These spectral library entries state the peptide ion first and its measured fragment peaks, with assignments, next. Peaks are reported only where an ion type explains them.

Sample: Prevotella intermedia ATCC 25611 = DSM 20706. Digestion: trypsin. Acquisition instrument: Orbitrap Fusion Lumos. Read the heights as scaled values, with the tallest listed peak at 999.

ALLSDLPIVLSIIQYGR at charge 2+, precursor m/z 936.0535
112.087 Th / 16 "Imm-R-NH3"
157.133 Th / 81 "a2+"
175.119 Th / 25 "y1+"
183.149 Th / 46 "internal LP-CO"
185.128 Th / 183 "b2+"
201.123 Th / 37 "internal LS"
211.144 Th / 51 "internal LP"
215.111 Th / 14 "y2-NH3+"
232.140 Th / 24 "y2+"
298.139 Th / 79 "internal LSD-H2O"
298.212 Th / 100 "b3+"
310.212 Th / 57 "internal PIV"
316.150 Th / 153 "internal LSD"
324.229 Th / 21 "internal LPI"
385.244 Th / 20 "b4+"
395.204 Th / 42 "y3+"
423.297 Th / 41 "internal LPIV"
429.234 Th / 37 "internal LLSD"
472.275 Th / 25 "a5+"
482.260 Th / 96 "b5-H2O+"
500.271 Th / 122 "b5+"
510.327 Th / 21 "internal PIVLS"
523.262 Th / 52 "y4+"
585.359 Th / 38 "a6+"
613.351 Th / 30 "b6+"
623.411 Th / 21 "internal PIVLSI"
636.346 Th / 58 "y5+"
749.429 Th / 43 "y6+"
836.462 Th / 140 "y7+"
949.545 Th / 165 "y8+"
1048.614 Th / 122 "y9+"
1161.694 Th / 68 "y10+"
1258.749 Th / 999 "y11+"
1371.834 Th / 90 "y12+"
1486.861 Th / 59 "y13+"
1573.891 Th / 97 "y14+"
Estimated confidence: 0.99

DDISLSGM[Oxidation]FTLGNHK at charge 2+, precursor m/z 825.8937
129.102 Th / 149 "y1-H2O+"
231.061 Th / 709 "b2+"
284.172 Th / 225 "y2+"
326.134 Th / 183 "b3-H2O+"
344.146 Th / 361 "b3+"
398.215 Th / 227 "y3+"
413.167 Th / 982 "b4-H2O+"
431.178 Th / 505 "b4+"
455.237 Th / 512 "y4+"
526.250 Th / 154 "b5-H2O+"
568.321 Th / 340 "y5+"
669.370 Th / 387 "y6+"
816.437 Th / 210 "y7+"
956.493 Th / 376 "y9-CH4SO+"
1020.497 Th / 397 "y9+"
1043.528 Th / 998 "y10-CH4SO+"
1107.527 Th / 999 "y10+"
1156.607 Th / 160 "y11-CH4SO+"
1243.644 Th / 351 "y12-CH4SO+"
1307.639 Th / 230 "y12+"
Estimated confidence: 0.99

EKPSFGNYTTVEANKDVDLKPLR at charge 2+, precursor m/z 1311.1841
175.119 Th / 137 "y1+"
185.092 Th / 77 "internal PS"
240.134 Th / 128 "b2-H2O+"
332.161 Th / 67 "internal PSF"
368.229 Th / 106 "y3-NH3+"
385.256 Th / 519 "y3+"
503.227 Th / 106 "internal PSFGN"
513.353 Th / 202 "y4+"
626.436 Th / 854 "y5+"
666.290 Th / 125 "internal PSFGNY"
741.462 Th / 154 "y6+"
840.531 Th / 467 "y7+"
955.556 Th / 185 "y8+"
1083.653 Th / 100 "y9+"
1134.087 Th / 72 "y20++"
1174.101 Th / 142 "y21-NH3++"
1174.605 Th / 325 "y21-NH3++ iso1"
1182.614 Th / 619 "y21++"
1183.115 Th / 999 "y21++ iso1"
1197.693 Th / 207 "y10+"
1268.732 Th / 325 "y11+"
1302.174 Th / 440 "parent-H2O++"
1353.628 Th / 90 "b12+"
1397.776 Th / 506 "y12+"
1496.842 Th / 325 "y13+"
1597.892 Th / 439 "y14+"
1698.942 Th / 341 "y15+"
Estimated confidence: 0.99

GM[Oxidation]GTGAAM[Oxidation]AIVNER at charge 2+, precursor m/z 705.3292
175.119 Th / 549 "y1+"
198.087 Th / 136 "b3-CH4SO+"
205.064 Th / 557 "b2+"
216.098 Th / 141 "internal GTG"
262.086 Th / 140 "b3+"
418.205 Th / 630 "y3+"
427.193 Th / 154 "b6-CH4SO+"
473.186 Th / 192 "b6-H2O+"
517.274 Th / 806 "y4+"
594.295 Th / 208 "y12-H2O++"
630.360 Th / 387 "y5+"
701.396 Th / 999 "y6+"
784.430 Th / 638 "y7-CH4SO+"
848.430 Th / 483 "y7+"
855.470 Th / 763 "y8-CH4SO+"
919.468 Th / 475 "y8+"
926.506 Th / 300 "y9-CH4SO+"
983.527 Th / 726 "y10-CH4SO+"
990.511 Th / 196 "y9+"
1047.528 Th / 551 "y10+"
1141.598 Th / 379 "y12-CH4SO+"
1205.598 Th / 252 "y12+"
Estimated confidence: 0.99

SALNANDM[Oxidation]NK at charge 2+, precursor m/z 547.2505
84.081 Th / 338 "Imm-K-NH3"
86.097 Th / 999 "Imm-L/I"
87.055 Th / 148 "Imm-N"
88.039 Th / 114 "Imm-D"
129.103 Th / 901 "y1-H2O+"
130.087 Th / 229 "y1-NH3+"
131.082 Th / 398 "a2+"
141.066 Th / 93 "b2-H2O+"
147.114 Th / 430 "y1+"
159.077 Th / 335 "b2+"
261.158 Th / 108 "y2+"
272.162 Th / 128 "b3+"
408.193 Th / 115 "y3+"
523.223 Th / 93 "y4+"
637.263 Th / 124 "y5+"
644.301 Th / 111 "y6-CH4SO+"
708.304 Th / 234 "y6+"
758.349 Th / 174 "y7-CH4SO+"
822.348 Th / 302 "y7+"
935.436 Th / 87 "y8+"
Estimated confidence: 0.99